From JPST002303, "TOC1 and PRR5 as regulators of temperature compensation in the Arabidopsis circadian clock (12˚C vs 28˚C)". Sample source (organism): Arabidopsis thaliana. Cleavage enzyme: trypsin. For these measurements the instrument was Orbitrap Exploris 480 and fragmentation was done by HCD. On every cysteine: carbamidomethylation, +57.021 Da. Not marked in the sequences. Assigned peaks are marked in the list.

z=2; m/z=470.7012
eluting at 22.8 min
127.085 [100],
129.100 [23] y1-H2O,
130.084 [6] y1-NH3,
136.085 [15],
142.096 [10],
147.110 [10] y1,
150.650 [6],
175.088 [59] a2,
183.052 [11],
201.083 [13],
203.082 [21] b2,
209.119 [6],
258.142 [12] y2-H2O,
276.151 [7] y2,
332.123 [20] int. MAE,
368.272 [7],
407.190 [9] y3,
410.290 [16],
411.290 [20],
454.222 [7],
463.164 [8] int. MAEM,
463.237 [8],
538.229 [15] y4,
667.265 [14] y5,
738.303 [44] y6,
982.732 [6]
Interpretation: AMAEMMEK (0.99)
Modifications: none | Precursor error: +1.5 ppm | Explained intensity: 52% | Bonds covered: 6 of 7 | Stretches of unproven order: A1-M2